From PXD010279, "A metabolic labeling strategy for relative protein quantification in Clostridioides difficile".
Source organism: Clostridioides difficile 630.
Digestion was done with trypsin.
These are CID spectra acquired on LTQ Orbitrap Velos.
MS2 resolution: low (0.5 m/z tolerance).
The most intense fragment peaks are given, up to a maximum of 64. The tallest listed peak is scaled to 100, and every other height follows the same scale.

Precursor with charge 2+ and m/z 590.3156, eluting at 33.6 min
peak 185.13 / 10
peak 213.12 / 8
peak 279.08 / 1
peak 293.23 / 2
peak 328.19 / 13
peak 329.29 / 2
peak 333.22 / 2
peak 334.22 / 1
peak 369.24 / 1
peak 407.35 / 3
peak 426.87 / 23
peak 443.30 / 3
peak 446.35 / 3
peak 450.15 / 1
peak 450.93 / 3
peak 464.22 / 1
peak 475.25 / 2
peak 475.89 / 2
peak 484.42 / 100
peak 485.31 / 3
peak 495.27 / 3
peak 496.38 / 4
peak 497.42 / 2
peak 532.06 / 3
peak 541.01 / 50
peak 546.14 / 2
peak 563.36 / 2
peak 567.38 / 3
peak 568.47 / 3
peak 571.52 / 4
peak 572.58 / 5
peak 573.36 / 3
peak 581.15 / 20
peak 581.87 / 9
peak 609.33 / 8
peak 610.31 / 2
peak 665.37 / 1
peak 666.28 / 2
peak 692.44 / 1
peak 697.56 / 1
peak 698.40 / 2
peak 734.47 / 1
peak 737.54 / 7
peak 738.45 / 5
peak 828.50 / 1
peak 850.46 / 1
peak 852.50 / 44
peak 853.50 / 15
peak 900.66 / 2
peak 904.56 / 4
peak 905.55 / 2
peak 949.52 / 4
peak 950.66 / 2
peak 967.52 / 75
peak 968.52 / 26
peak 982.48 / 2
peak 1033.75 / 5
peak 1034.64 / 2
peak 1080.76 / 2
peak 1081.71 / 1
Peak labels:
737.54 → y6
852.50 → y7 +D
426.87 → y7++
967.52 → y8 +D
484.42 → y8++
541.01 → y9++ +I
213.12 → b2 +VI
328.19 → b3 +D
443.30 → b4 +D
949.52 → y8-H2O
185.13 → a2
581.15 → parent-H2O++
853.50 → y7 13C
950.66 → y8-H2O 13C
968.52 → y8 13C
Hits:
* VIDDVEKYAK (0.95)
Explained intensity: 78%
Bond coverage: 4 of 9
Protein: Glycoside hydrolase, family 4 (CD630_25090, Q182J3)
Neutral mass: 1178.617 Da
Residues the ladder does not order: V5-K10